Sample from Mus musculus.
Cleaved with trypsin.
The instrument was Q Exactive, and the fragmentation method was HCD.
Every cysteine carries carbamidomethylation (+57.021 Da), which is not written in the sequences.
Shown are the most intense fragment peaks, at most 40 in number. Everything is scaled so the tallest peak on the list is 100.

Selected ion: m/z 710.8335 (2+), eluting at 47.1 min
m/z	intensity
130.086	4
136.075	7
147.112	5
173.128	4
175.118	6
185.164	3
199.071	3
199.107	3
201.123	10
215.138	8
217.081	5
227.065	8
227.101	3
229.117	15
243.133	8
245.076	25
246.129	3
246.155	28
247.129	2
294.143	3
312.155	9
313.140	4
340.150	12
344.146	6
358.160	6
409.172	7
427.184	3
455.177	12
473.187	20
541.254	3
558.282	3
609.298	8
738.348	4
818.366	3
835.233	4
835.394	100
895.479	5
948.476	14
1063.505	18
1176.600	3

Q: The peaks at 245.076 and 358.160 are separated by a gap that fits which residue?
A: The step is 113.084; leucine or isoleucine (L/I) has residue mass 113.084 and matches it.

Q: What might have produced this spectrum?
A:
- EDIDLPETFDAR | 0.99

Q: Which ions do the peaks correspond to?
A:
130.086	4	n/a
136.075	7	n/a
147.112	5	n/a
173.128	4	n/a
175.118	6	y1
185.164	3	n/a
199.071	3	n/a
199.107	3	int. PE-CO
201.123	10	int. DI-CO
215.138	8	n/a
217.081	5	a2
227.065	8	b2-H2O
227.101	3	int. PE
229.117	15	int. DI
243.133	8	n/a
245.076	25	b2
246.129	3	n/a
246.155	28	y2
247.129	2	n/a
294.143	3	n/a
312.155	9	n/a
313.140	4	n/a
340.150	12	b3-H2O
344.146	6	int. DID
358.160	6	b3
409.172	7	n/a
427.184	3	n/a
455.177	12	b4-H2O
473.187	20	b4
541.254	3	n/a
558.282	3	n/a
609.298	8	y5
738.348	4	n/a
818.366	3	y7-NH3
835.233	4	n/a
835.394	100	y7
895.479	5	n/a
948.476	14	y8
1063.505	18	y9
1176.600	3	n/a

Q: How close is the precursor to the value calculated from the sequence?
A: Using the theoretical m/z of 710.8332, one obtains an error of +0.5 ppm.